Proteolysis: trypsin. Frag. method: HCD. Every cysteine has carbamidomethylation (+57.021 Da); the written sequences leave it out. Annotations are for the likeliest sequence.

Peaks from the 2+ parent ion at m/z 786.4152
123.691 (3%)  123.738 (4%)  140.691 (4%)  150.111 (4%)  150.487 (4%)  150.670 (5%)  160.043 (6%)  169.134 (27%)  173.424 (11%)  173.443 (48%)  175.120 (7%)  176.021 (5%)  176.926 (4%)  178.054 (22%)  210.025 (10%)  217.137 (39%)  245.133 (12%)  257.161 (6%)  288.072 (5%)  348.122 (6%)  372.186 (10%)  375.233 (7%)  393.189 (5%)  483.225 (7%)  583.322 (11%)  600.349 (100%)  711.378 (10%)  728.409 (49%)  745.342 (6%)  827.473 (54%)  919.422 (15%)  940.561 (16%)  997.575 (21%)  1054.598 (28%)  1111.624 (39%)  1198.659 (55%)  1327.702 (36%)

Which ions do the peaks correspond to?
- 175.120: y1
- 375.233: y3
- 600.349: y6
- 728.409: y7
- 827.473: y8
- 940.561: y9
- 997.575: y10
- 1054.598: y11
- 1111.624: y12
- 1198.659: y13
- 1327.702: y14
- 245.133: b2
- 583.322: y6-NH3
- 711.378: y7-NH3
- 217.137: a2
- 348.122: internal MES

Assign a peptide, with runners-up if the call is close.
1) LMESGGGLVQPGASLR (confidence 0.99)